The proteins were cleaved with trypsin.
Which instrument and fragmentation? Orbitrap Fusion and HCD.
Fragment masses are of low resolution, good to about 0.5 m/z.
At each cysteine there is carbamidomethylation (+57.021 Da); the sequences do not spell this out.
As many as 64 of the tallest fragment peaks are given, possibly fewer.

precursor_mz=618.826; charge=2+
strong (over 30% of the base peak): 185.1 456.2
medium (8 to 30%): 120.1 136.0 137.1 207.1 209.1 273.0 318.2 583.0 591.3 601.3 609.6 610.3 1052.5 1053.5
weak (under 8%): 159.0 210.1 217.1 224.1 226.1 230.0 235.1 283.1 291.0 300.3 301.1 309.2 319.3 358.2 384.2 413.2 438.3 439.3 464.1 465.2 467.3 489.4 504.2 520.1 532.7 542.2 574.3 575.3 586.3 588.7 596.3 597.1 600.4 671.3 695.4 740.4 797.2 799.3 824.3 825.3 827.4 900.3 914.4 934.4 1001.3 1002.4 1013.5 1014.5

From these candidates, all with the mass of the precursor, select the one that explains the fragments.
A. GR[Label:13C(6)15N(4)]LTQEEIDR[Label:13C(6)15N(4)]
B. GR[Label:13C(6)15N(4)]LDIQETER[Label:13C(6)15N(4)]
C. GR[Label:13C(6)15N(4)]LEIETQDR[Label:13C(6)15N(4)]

Which one? A, GR[Label:13C(6)15N(4)]LTQEEIDR[Label:13C(6)15N(4)]. The counts of b and y ions that match are 13 for A, 6 for B and 6 for C.

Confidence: 99%
Assigned peaks: 185.1 [y1], 207.1 [b2-17], 224.1 [b2], 283.1 [y2-17], 300.3 [y2], 309.2 [a3], 413.2 [y3], 438.3 [b4], 542.2 [y4], 609.6 [precursor-18^2], 671.3 [y5], 695.4 [b6], 799.3 [y6], 824.3 [b7], 900.3 [y7], 1013.5 [y8], 1052.5 [b9], 1053.5 [b9 13C]